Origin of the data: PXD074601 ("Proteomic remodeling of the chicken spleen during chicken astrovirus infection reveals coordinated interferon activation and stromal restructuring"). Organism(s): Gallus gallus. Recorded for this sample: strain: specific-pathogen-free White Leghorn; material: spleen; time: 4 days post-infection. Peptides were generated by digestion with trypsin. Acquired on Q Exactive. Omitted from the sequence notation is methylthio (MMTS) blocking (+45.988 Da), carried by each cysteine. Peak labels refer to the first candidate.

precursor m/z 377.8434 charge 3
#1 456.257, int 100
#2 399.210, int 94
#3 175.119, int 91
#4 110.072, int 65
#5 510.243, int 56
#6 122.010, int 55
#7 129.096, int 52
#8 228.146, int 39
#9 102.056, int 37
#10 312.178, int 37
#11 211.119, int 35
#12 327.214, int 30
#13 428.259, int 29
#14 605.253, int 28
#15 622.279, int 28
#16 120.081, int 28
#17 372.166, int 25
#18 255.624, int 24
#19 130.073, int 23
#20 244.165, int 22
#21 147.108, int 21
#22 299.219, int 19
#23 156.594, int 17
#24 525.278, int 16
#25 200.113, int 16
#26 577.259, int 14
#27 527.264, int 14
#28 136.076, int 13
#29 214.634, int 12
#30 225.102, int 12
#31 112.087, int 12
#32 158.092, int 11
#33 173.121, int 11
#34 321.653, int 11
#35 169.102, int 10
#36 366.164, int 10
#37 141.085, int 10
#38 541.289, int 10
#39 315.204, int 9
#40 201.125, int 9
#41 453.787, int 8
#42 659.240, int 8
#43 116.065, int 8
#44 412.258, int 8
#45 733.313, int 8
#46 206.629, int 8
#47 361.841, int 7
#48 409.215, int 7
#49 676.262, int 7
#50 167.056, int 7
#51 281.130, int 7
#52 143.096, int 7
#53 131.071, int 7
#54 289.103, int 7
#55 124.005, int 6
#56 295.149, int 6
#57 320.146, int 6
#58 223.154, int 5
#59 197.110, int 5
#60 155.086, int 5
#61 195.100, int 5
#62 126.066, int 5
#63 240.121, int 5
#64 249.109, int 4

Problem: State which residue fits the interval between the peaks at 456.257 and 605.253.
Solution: Gap of 148.996 observed, consistent with residue mass 148.997 for cysteine (C) with methylthio (MMTS) blocking.

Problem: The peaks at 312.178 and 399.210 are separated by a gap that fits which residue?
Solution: The peaks are 87.032 apart, matching serine (S) with residue mass 87.032.

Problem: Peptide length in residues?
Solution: 9 residues.

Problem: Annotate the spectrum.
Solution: 456.257 b4 | 399.210 y3 | 175.119 y1 | 110.072 immonium H | 510.243 y4-NH3 | 228.146 b2 | 102.056 immonium E | 312.178 y2 | 211.119 b2-NH3 | 327.214 b3 | 428.259 a4 | 605.253 b5 | 372.166 parent-NH3(3+) | 255.624 y4-NH3(2+) | 299.219 a3 | 156.594 y2(2+) | 577.259 a5 | 527.264 y4 | 112.087 immonium R-NH3 | 158.092 y1-NH3 | 659.240 y5-NH3 | 733.313 b6 | 676.262 y5 | 295.149 y2-NH3

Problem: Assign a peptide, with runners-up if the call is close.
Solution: ARVECQSHR - 99%

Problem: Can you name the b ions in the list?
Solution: b2, b3, b4, b5 and b6.

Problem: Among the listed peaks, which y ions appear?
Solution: y1, y2, y3, y4 and y5.

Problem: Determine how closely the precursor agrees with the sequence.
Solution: A theoretical m/z of 377.8431 puts the error at +0.9 ppm.

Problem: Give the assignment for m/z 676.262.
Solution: You are looking at y5 at m/z 676.262, which corresponds to the last 5 residues (CQSHR), charge 1+.